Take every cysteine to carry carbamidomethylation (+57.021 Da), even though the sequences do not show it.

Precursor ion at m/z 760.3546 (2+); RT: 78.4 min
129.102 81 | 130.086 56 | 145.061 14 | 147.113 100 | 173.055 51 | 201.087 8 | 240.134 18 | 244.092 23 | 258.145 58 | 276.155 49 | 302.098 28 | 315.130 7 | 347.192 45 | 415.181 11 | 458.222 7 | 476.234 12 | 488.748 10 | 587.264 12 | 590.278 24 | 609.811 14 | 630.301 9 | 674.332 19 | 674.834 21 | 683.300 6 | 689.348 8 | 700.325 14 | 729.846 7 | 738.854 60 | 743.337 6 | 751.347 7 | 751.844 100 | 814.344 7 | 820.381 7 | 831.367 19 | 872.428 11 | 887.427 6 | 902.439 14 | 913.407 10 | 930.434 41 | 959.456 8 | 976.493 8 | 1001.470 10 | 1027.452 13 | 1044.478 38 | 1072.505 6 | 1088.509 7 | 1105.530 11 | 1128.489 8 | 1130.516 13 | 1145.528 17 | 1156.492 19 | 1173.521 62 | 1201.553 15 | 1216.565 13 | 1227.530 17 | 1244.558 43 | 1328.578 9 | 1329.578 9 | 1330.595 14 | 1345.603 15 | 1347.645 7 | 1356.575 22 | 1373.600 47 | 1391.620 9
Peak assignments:
* 147.113 = y1
* 276.155 = y2
* 347.192 = y3
* 476.234 = y4
* 590.278 = y5
* 689.348 = y6
* 820.381 = y7
* 976.493 = y8
* 488.748 = y8^2+
* 1105.530 = y9
* 609.811 = y10^2+
* 1347.645 = y11
* 674.332 = y11^2+
* 173.055 = b1
* 302.098 = b2
* 415.181 = b3
* 700.325 = b5
* 831.367 = b6
* 930.434 = b7
* 1044.478 = b8
* 1173.521 = b9
* 587.264 = b9^2+
* 1244.558 = b10
* 1373.600 = b11
* 129.102 = y1-H2O
* 130.086 = y1-NH3
* 258.145 = y2-H2O
* 458.222 = y4-H2O
* 959.456 = y8-NH3
* 1088.509 = y9-NH3
* 683.300 = b5-NH3
* 814.344 = b6-NH3
* 913.407 = b7-NH3
* 1027.452 = b8-NH3
* 1156.492 = b9-NH3
* 1227.530 = b10-NH3
* 1356.575 = b11-NH3
* 145.061 = a1
* 902.439 = a7
* 1145.528 = a9
* 1216.565 = a10
* 1345.603 = a11
* 751.347 = precursor-H2O^2+
* 751.844 = precursor-NH3^2+
* 201.087 = int. EA
* 244.092 = int. NE
* 315.130 = int. NEA
* 674.834 = y11^2+ M+1
Candidate peptides: {"[+43.0058]-EEIERMVNEAEK": "90%"}
Elemental formula: C61H102N18O25S; Calculated mass: 1518.6984 Da; Error: -2.5 ppm; Matched intensity: 86%; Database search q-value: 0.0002; Order taken from the database: none

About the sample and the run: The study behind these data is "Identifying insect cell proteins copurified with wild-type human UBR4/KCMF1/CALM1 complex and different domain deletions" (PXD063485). Sample source (organism): Trichoplusia ni. Sample conditions: strain: High Five cells; material: purified recombinant human UBR4/KCMF1/CALM1 complex with copurified insect proteins; extract: HisTrap affinity and size-exclusion purification. Protease: trypsin. The fragmentation method was HCD, and the measurements were made on Orbitrap Exploris 480.